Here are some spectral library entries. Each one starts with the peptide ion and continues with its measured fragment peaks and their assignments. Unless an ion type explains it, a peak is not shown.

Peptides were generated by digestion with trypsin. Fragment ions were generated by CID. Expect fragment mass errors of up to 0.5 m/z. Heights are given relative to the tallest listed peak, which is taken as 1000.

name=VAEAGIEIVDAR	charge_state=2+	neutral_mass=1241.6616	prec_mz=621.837
Peak|m/z|I|annotation
1|300.21|104|b3
2|361.28|363|y3
3|371.29|163|b4
4|428.29|145|b5
5|460.20|597|y4
6|523.35|124|b6-H2O
7|536.97|416|y10²⁺
8|541.49|409|b6
9|542.40|135|b6 iso1
10|573.53|418|y5
11|574.44|149|y5 iso1
12|612.72|475|parent-H2O²⁺
13|670.50|282|b7
14|702.46|1000|y6
15|703.50|358|y6 iso1
16|783.62|272|b8
17|815.62|329|y7
18|816.64|173|y7 iso1
19|872.61|682|y8
20|873.72|240|y8 iso1
21|882.67|311|b9
22|883.74|136|b9 iso1
23|943.64|415|y9
24|944.63|201|y9 iso1
25|997.80|122|b10
26|1072.79|309|y10
$$$$
Estimated confidence: confident, 99%

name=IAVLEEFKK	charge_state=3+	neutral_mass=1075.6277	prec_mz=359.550
Peak|m/z|I|annotation
1|157.09|58|a2
2|185.11|93|b2
3|341.15|66|y5²⁺
4|397.37|110|b4 or y6²⁺
5|446.90|1000|y7²⁺
6|482.45|709|y8²⁺
7|680.38|22|y5
$$$$
Estimated confidence: confident, 99%

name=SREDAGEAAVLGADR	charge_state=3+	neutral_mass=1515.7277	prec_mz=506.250
Peak|m/z|I|annotation
1|290.28|22|y2
2|361.20|95|y3
3|418.26|793|y4
4|419.27|44|y4 iso1
5|444.28|149|b9²⁺
6|479.92|23|y10²⁺
7|484.89|23|b10-H2O²⁺
8|488.19|74|b4
9|489.38|20|b4 iso1
10|493.82|609|b10²⁺
11|531.35|209|y5
12|532.38|19|y5 iso1
13|541.42|162|b11-H2O²⁺ or b5-H2O
14|550.44|1000|b11²⁺
15|569.99|27|b12-H2O²⁺
16|578.91|211|b12²⁺
17|614.38|52|b13²⁺
18|630.43|65|y6
19|745.42|21|b7
20|887.51|54|b9
21|888.61|12|b9 iso1
22|986.61|51|b10
23|987.62|26|b10 iso1
$$$$
Estimated confidence: confident, 99%

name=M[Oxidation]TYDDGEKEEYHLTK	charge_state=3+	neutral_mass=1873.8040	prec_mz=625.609
Peak|m/z|I|annotation
1|221.00|47|a2
2|249.24|66|b2
3|524.34|124|y8²⁺
4|527.35|45|b4
5|599.15|163|b10-H2O²⁺ or b10-NH3²⁺
6|607.63|315|b10²⁺
7|617.37|613|y10²⁺
8|619.73|361|parent-H2O³⁺
9|661.49|54|y5
10|674.96|264|y11²⁺
11|732.44|267|y12²⁺
12|790.47|42|y6
13|810.34|44|b7-H2O
14|814.23|1000|y13²⁺ or b13²⁺
$$$$
Estimated confidence: confident, 99%

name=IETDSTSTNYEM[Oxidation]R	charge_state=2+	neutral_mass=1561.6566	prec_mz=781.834
Peak|m/z|I|annotation
1|322.21|168|y2
2|451.22|331|y3
3|459.31|190|b4
4|546.45|208|b5
5|614.42|511|y4
6|615.47|132|y4 iso1
7|647.38|126|b6
8|652.07|529|y11-H2O²⁺
9|661.03|940|y11²⁺
10|725.50|132|y12²⁺
11|728.43|434|y5
12|729.49|209|y5 iso1
13|772.92|876|parent-H2O²⁺
14|817.54|203|b8-H2O
15|818.60|132|b8-H2O iso1
16|829.42|612|y6
17|830.57|355|y6 iso1
18|916.49|1000|y7
19|917.61|520|y7 iso1
20|1017.63|527|y8
21|1018.58|399|y8 iso1
22|1094.55|118|b10-H2O
23|1104.60|508|y9
24|1105.64|240|y9 iso1
25|1219.60|240|y10
26|1220.67|166|y10 iso1
27|1320.65|298|y11
28|1321.79|157|y11 iso1
$$$$
Estimated confidence: confident, 99%